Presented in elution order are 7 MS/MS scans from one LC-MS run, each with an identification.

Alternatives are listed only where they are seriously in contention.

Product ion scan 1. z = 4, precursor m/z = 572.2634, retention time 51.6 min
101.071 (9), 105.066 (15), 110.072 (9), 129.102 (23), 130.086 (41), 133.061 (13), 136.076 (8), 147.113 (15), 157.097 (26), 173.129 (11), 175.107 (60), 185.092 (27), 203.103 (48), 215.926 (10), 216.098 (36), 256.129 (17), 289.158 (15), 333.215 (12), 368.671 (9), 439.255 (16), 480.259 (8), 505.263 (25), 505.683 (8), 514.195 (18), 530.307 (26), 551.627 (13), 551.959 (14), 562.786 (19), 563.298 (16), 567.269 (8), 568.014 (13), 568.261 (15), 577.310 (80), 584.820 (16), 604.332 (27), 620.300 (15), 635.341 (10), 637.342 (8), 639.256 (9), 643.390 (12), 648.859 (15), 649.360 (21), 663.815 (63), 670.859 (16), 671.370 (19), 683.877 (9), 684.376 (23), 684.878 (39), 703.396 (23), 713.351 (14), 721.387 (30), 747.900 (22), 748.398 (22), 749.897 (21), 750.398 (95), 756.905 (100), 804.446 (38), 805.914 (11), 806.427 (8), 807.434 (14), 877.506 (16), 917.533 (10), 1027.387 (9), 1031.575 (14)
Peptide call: [-17.0265]-QM[+15.9949]EKDETVSDC[+57.0215]SPHIANIGR - 90%
Annotation: 101.07: imm(Q); 110.07: imm(H); 439.26: y8^2; 530.31: y5; 562.79: y10^2; 620.30: y11^2; 643.39: y6; 663.82: y12^2; 713.35: y13^2; 877.51: y8

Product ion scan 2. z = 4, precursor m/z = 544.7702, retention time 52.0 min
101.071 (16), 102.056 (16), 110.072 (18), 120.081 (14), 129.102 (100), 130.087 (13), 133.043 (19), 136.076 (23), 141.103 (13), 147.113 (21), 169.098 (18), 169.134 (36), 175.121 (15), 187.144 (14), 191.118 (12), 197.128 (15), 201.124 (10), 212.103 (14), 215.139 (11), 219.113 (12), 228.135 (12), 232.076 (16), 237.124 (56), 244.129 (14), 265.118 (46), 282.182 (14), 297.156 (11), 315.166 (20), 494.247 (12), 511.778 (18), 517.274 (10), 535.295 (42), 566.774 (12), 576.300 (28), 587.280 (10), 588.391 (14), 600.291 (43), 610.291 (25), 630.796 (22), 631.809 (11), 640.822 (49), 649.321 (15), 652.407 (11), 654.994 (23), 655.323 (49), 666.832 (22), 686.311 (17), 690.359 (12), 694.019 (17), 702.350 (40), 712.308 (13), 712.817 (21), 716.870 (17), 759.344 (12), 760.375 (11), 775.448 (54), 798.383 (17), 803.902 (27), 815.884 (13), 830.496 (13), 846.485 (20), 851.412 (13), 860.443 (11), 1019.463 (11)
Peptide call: TYIPALEQSADGHKDTGASSK - 90%
Annotation: 101.07: imm(Q); 102.06: imm(E); 110.07: imm(H); 129.10: y1-18; 130.09: y1-17; 136.08: imm(Y); 147.11: y1; 237.12: a2; 265.12: b2; 282.18: internal-IPA; 494.25: y10^2; 587.28: y12^2; 600.29: y18^3; 630.80: y13^2; 686.31: y14-17^2; 759.34: y15^2; 815.88: y16^2; 851.41: y17^2

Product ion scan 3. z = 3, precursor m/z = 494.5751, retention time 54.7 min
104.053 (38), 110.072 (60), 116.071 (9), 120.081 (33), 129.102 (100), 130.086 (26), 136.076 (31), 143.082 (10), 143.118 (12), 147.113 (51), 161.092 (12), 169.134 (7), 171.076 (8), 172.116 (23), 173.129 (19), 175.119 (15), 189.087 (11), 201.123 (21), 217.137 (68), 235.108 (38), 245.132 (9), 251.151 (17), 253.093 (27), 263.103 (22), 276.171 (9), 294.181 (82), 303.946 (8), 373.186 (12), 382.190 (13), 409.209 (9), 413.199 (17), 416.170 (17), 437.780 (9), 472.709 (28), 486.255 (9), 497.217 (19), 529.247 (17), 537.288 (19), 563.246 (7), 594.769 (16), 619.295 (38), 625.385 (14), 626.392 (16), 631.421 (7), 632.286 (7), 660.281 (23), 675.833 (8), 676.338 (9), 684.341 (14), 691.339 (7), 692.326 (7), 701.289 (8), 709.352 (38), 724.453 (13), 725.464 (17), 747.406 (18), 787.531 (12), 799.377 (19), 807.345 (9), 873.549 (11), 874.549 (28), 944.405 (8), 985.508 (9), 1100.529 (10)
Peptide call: MLHDYIGDKDFK - 99%
Annotation: 104.05: imm(M); 110.07: imm(H); 120.08: imm(F); 129.10: y1-18; 130.09: y1-17; 136.08: imm(Y); 147.11: y1; 217.14: a2; 235.11: internal-DF-28; 245.13: b2; 251.15: internal-LH; 253.09: internal-HD; 263.10: internal-DF; 276.17: y2-18; 294.18: y2; 382.19: b3; 409.21: y3; 413.20: y10^3; 497.22: b4; 594.77: b10^2; 619.30: y10^2; 632.29: a5; 660.28: b5; 675.83: y11^2; 676.34: y11^2 iso1; 691.34: y6-18; 692.33: y6-17; 709.35: y6; 985.51: y8; 1100.53: y9

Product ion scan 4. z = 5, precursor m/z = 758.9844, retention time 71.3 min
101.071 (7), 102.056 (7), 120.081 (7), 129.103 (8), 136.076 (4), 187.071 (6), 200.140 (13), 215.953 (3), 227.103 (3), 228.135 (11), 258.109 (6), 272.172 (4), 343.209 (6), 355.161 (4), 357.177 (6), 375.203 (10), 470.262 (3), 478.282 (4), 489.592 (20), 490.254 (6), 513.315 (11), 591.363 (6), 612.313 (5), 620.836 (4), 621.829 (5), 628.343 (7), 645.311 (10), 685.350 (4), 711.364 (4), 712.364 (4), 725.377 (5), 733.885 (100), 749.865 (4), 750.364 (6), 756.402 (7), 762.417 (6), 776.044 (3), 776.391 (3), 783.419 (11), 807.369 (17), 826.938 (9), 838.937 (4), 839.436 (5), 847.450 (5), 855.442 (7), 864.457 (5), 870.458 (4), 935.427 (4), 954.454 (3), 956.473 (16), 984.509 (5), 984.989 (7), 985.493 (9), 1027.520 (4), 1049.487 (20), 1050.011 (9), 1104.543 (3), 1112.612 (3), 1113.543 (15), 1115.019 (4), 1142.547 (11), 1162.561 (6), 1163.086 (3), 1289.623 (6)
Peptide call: LGHGLLSGEYSKPALESGDGEQVPEQKEVQDGIAPR - 99%
Annotation: 101.07: imm(Q); 102.06: imm(E); 136.08: imm(Y); 187.07: internal-GE; 200.14: internal-QV-28; 227.10: internal-PE; 228.14: internal-QV; 272.17: y2; 343.21: y3; 355.16: internal-PEQ; 478.28: b5; 489.59: y13^3; 513.32: y5; 591.36: b6; 620.84: y11^2; 621.83: b12^2; 628.34: y6; 685.35: y12^2; 711.36: internal-PEQKEV; 725.38: y13-17^2; 733.89: y13^2; 756.40: y7; 762.42: b15^2; 783.42: y14^2; 826.94: b16^2; 838.94: y15-17^2; 839.44: y15-17^2 iso1; 847.45: y15^2; 864.46: b9; 870.46: b17^2; 956.47: b19^2; 984.51: y9; 984.99: b20^2; 985.49: b20^2 iso1; 1027.52: b10; 1104.54: b22-18^2; 1112.61: y10; 1113.54: b22^2; 1163.09: b23^2
Probable second peptide in the scan: AGEVINQPMMMAAR (2+, m/z 759.87): 258.11: b3; 357.18: b4; 470.26: b5; 712.36: b7; 807.37: y7; 935.43: y8; 1162.56: y10

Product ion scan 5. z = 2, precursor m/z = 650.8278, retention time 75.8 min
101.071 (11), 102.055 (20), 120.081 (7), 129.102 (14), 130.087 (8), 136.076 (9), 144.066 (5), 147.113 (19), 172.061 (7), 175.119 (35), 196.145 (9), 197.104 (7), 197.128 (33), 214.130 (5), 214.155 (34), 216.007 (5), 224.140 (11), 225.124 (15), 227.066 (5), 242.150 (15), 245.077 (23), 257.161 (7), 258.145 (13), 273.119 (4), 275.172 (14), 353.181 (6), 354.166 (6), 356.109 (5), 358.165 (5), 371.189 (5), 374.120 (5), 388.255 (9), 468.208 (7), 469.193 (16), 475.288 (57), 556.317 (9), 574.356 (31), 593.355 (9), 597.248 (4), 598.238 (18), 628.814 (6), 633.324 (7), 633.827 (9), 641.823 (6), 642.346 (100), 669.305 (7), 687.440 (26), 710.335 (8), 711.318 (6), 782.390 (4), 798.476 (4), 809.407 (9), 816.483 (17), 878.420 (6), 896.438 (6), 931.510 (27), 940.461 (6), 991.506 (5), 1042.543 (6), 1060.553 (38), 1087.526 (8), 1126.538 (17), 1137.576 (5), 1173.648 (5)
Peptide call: GRFGTLFTMDR - 90%
Annotation: 120.08: imm(F); 175.12: y1; 197.10: b2-17; 214.13: b2; 273.12: y2-17; 641.82: p-18^2; 669.31: y5; 782.39: y6; 940.46: y8; 1087.53: y9; 1126.54: b10
Probable second peptide in the scan: QLEDELVSLQK (2+, m/z 651.35): 147.11: y1; 242.15: b2; 275.17: y2; 388.26: y3; 475.29: y4; 574.36: y5; 687.44: y6; 816.48: y7; 931.51: y8; 1060.55: y9

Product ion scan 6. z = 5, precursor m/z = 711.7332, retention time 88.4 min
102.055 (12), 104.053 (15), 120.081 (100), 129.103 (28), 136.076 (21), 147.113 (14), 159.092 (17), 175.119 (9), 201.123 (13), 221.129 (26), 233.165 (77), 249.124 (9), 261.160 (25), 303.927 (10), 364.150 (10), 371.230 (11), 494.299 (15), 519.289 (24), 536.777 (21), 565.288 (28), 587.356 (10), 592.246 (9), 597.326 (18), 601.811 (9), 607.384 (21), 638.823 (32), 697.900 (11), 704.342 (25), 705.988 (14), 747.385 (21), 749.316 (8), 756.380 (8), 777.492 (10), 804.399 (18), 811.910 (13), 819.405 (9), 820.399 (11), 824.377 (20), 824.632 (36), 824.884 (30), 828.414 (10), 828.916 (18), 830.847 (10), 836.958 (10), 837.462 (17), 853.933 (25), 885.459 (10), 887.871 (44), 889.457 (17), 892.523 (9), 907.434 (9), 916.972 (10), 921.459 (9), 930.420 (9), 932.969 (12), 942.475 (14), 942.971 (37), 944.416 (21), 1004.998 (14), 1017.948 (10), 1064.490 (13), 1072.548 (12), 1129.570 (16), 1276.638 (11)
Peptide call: LFPSGLDQKDMHGDSEYNIMFGPDIC[+57.0215]GPGTKK - 90%
Annotation: 102.06: imm(E); 104.05: imm(M); 120.08: imm(F); 129.10: y1-18; 136.08: imm(Y); 147.11: y1; 233.17: a2; 261.16: b2; 536.78: y10^2; 565.29: y11^2; 587.36: y6; 638.82: y12^2; 704.34: y13^2; 747.39: y7; 1017.95: b18^2; 1072.55: y10; 1129.57: y11; 1276.64: y12

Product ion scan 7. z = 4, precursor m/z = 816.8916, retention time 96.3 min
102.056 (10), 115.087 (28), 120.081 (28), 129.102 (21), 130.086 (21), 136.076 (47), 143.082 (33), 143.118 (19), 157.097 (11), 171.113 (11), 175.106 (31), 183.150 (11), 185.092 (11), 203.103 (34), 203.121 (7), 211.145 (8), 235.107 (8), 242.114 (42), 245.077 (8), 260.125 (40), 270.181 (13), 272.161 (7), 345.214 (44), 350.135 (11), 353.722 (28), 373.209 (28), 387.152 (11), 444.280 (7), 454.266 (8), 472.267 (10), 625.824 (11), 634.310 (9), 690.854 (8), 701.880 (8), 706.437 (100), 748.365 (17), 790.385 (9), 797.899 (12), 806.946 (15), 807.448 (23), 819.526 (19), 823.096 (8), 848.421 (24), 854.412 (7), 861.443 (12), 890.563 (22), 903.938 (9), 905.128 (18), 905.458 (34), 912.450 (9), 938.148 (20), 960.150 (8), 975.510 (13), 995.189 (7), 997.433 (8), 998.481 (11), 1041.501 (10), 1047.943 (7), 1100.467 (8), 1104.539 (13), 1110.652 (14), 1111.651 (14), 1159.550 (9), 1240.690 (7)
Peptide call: AAEDYGVIKTDMFQTVDLYEGKDMAAVQR - 90%
Annotation: 102.06: imm(E); 115.09: a2; 120.08: imm(F); 136.08: imm(Y); 143.08: b2; 270.18: internal-GVI; 350.14: internal-YEG; 387.15: b4; 634.31: y11^2; 690.85: y12^2; 748.37: y13^2; 790.39: y7; 797.90: y14^2; 848.42: y15^2; 903.94: y16-17^2; 912.45: y16^2; 960.15: y25^3; 975.51: y9; 998.48: y26^3; 1041.50: y27^3; 1104.54: y10; 1159.55: y20^2

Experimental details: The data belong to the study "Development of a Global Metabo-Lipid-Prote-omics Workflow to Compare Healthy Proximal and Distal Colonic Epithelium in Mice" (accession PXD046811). Taxon: Mus musculus. The sample: genotype: wild type; health: healthy. The protease used was trypsin. Fragmentation: HCD; instrument: Q Exactive HF-X.